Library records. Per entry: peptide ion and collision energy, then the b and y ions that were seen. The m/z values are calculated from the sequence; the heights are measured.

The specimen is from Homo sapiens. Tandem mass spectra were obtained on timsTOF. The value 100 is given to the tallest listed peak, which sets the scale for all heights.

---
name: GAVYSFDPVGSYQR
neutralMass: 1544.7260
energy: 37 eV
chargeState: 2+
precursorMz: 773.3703
mz_array: [228.134, 303.178, 391.198, 466.241, 478.230, 553.273, 610.294, 625.298, 709.363, 740.325, 806.416, 837.378, 921.442, 936.446, 993.468, 1068.511, 1080.500, 1155.543, 1243.563, 1318.606, 1371.622, 1417.675]
intensity_array: [12, 18, 12, 3, 28, 13, 33, 4, 10, 21, 100, 3, 43, 2, 3, 42, 2, 34, 2, 10, 1, 3]
label: ["b3", "y2", "b4", "y3", "b5", "y4", "y5", "b6", "y6", "b7", "y7", "b8", "y8", "b9", "b10", "y9", "b11", "y10", "b12", "y11", "b13", "y12"]

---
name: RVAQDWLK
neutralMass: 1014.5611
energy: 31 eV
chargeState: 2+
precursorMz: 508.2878
mz_array: [256.177, 260.197, 327.214, 446.276, 455.272, 570.299, 756.379, 760.399, 859.467, 869.463]
intensity_array: [9, 18, 9, 23, 10, 100, 52, 6, 4, 37]
label: ["b2", "y2", "b3", "y3", "b4", "b5", "b6", "y6", "y7", "b7"]

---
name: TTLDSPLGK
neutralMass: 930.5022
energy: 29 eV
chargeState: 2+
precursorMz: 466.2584
mz_array: [317.218, 414.271, 501.303, 616.330, 729.414, 830.462]
intensity_array: [31, 100, 49, 47, 68, 18]
label: ["y3", "y4", "y5", "y6", "y7", "y8"]

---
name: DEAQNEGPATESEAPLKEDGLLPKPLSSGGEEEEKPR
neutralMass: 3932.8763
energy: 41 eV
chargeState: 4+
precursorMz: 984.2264
mz_array: [272.172, 316.114, 400.267, 444.173, 529.309, 558.215, 687.258, 1142.460, 1260.609, 1429.571, 1461.241]
intensity_array: [66, 100, 67, 72, 48, 85, 44, 43, 26, 40, 60]
label: ["y2", "b3", "y3", "b4", "y4", "b5", "b6", "b11", "b24^2", "b14", "y27^2"]

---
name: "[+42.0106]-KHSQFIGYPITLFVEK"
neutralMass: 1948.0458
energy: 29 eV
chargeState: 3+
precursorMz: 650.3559
mz_array: [420.722, 473.784, 502.253, 522.292, 550.780, 555.316, 635.376, 670.331, 736.424, 783.415, 840.436, 849.508, 946.561, 1003.500, 1166.646, 1279.730]
intensity_array: [59, 59, 74, 60, 48, 75, 100, 33, 24, 65, 30, 51, 86, 44, 18, 34]
label: ["b7^2", "y8^2", "b8^2", "y4", "b9^2", "y9^2", "y5", "b5", "y6", "b6", "b7", "y7", "y8", "b8", "y10", "y11"]

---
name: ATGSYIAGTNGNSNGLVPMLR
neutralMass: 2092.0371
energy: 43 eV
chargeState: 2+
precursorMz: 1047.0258
mz_array: [419.243, 480.209, 516.296, 593.293, 615.365, 664.330, 721.352, 728.449, 785.470, 822.399, 936.442, 986.545, 1100.588, 1157.609, 1194.539, 1271.652, 1308.582, 1372.700, 1429.722, 1500.759, 1577.755, 1613.843]
intensity_array: [28, 70, 100, 41, 17, 30, 43, 31, 23, 27, 16, 32, 20, 21, 49, 15, 21, 17, 29, 27, 47, 21]
label: ["y3", "b5", "y4", "b6", "y5", "b7", "b8", "y6", "y7", "b9", "b10", "y9", "y10", "y11", "b13", "y12", "b14", "y13", "y14", "y15", "b17", "y16"]

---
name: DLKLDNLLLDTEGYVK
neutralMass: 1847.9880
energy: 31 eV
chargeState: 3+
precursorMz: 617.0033
mz_array: [229.118, 357.213, 409.245, 463.271, 466.266, 470.297, 585.324, 595.309, 696.356, 699.367, 811.383, 812.451, 924.467, 925.535, 1037.551, 1038.619]
intensity_array: [29, 17, 30, 51, 34, 31, 15, 27, 26, 100, 99, 58, 43, 52, 21, 34]
label: ["b2", "b3", "y3", "b8^2", "y4", "b4", "b5", "y5", "y6", "b6", "y7", "b7", "y8", "b8", "y9", "b9"]

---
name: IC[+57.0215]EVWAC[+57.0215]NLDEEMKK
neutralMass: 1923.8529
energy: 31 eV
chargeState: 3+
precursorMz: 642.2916
mz_array: [274.122, 275.208, 403.165, 502.233, 535.291, 583.763, 619.281, 664.333, 688.312, 712.321, 759.349, 761.855, 779.360, 826.376, 892.444, 906.392, 919.380, 1006.487, 1033.423, 1166.518, 1237.555, 1423.634]
intensity_array: [74, 100, 45, 31, 37, 17, 40, 68, 24, 75, 65, 43, 42, 61, 39, 57, 25, 60, 36, 70, 41, 26]
label: ["b2", "y2", "b3", "b4", "y4", "y9^2", "y10^2", "y5", "b5", "y11^2", "b6", "y12^2", "y6", "y13^2", "y7", "y14^2", "b7", "y8", "b8", "y9", "y10", "y11"]

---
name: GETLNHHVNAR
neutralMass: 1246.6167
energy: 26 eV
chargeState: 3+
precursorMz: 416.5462
mz_array: [360.199, 367.196, 395.186, 424.218, 459.267, 480.760, 515.246, 531.284, 596.326, 652.305, 733.385, 847.428]
intensity_array: [60, 77, 27, 100, 54, 22, 21, 88, 51, 21, 45, 64]
label: ["y3", "y6^2", "b7^2", "y7^2", "y4", "y8^2", "b5", "y9^2", "y5", "b6", "y6", "y7"]